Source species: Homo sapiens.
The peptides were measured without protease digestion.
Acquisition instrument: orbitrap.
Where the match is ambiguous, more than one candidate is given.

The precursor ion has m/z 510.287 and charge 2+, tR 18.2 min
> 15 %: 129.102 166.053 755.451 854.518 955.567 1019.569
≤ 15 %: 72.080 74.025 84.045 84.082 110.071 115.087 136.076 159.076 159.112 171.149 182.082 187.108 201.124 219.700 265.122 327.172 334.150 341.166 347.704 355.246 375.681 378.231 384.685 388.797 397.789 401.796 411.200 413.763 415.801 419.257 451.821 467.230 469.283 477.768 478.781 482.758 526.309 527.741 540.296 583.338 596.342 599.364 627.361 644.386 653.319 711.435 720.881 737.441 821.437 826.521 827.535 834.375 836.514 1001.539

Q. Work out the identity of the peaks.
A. 72.080 Imm-V; 84.082 Imm-K-NH3; 166.053 y1; 171.149 a2; 201.124 y2-CH4SO; 265.122 y2; 355.246 b3; 378.231 b7++; 419.257 b8-NH3++; 526.309 b5; 599.364 a6; 627.361 b6; 737.441 b7-H2O; 755.451 b7; 821.437 y7; 836.514 b8-H2O; 854.518 b8; 1019.569 precursor

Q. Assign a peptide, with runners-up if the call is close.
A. VVRGNTKVM(ox)
Estimated probability: 99%

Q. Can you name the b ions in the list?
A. b3, b5, b6, b7 and b8.

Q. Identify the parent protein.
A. TOM1-like protein 2 (TOM1L2, Q6ZVM7), residues 230 to 238.

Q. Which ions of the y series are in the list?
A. y1, y2 and y7.

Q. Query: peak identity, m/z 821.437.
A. m/z 821.437 is y7: the last 7 residues (RGNTKVM), charge 1+.